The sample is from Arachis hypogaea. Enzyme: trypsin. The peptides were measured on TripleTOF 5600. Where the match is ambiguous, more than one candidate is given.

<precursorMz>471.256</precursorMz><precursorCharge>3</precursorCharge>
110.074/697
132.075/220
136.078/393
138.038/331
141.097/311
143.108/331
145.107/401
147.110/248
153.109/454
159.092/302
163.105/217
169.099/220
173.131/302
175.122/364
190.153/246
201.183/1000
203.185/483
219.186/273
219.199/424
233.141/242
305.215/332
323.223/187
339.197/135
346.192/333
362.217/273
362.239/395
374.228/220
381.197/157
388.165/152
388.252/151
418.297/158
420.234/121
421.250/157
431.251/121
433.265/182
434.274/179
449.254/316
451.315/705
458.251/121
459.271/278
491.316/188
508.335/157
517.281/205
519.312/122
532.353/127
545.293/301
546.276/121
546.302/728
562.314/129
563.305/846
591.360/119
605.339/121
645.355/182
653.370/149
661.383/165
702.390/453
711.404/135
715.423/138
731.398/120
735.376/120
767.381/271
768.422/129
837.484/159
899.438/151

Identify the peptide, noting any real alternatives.
#1 [iTRAQ8plex]-GSNFGVSIGNR | firm, 99%

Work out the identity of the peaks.
y_1 175.12
tag ion 305.22
b_1 362.24
b_2-H2O 431.25
y_4 459.27
b_3-H2O 545.29
b_3-NH3 546.28
y_5 546.30
b_3 563.31
y_6 645.36
y_7 702.39

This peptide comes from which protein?
3-cyanoalanine hydratase (Ahy_B03g066445, A0A445A437), residues 80 to 90; it is shared, with other genes numbering 1.

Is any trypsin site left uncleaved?
Missed cleavages: none.